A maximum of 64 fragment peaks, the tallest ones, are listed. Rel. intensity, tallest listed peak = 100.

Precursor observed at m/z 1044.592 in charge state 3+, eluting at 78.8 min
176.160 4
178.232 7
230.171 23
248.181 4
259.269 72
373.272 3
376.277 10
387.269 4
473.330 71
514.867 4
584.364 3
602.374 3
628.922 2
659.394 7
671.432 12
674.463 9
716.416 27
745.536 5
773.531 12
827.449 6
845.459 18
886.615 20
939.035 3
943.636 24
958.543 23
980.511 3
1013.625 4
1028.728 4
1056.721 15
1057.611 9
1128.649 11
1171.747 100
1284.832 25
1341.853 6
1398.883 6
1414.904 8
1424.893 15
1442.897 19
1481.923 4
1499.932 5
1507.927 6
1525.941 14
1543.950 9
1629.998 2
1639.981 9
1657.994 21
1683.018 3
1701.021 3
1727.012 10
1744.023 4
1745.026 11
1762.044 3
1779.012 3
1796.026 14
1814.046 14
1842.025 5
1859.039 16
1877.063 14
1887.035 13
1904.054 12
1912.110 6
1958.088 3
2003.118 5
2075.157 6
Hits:
1) (+229.16)-SK(+229.16)VIGIDLGTTNSC(+57.02)VAVLEGGEPK(+229.16), 0.99
Mods: a TMT 6/10/11-plex tag on the N-terminus, a TMT 6/10/11-plex tag on K2, carbamidomethylation on C14 and a TMT 6/10/11-plex tag on K24
Matched intensity: 72%
Backbone bonds with an ion: 21 of 23
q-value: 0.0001
Protein's organism: Bacillus subtilis
Neutral mass: 3130.754 Da
Fragment assignments: 376.277: y1; 473.330: y2; 602.374: y3; 659.394: y4; 716.416: y5; 845.459: y6; 958.543: y7; 1057.611: y8; 1128.649: y9; 674.463: b2; 773.531: b3; 387.269: b3^2; 886.615: b4; 943.636: b5; 1056.721: b6; 1171.747: b7; 1284.832: b8; 1341.853: b9; 671.432: b9^2; 1442.897: b10; 1543.950: b11; 1657.994: b12; 1745.026: b13; 2075.157: b16; 584.364: y3-H2O; 827.449: y6-H2O; 1424.893: b10-H2O; 1525.941: b11-H2O; 1639.981: b12-H2O; 1727.012: b13-H2O; 1887.035: b14-H2O; 745.536: a3; 1028.728: a6; 1414.904: a10; 1629.998: a12; 230.171: cleaved tag

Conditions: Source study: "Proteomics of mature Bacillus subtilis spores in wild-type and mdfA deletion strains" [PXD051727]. Sample: Bacillus subtilis PY79. The sample was digested using trypsin. These spectra were measured on Orbitrap Fusion.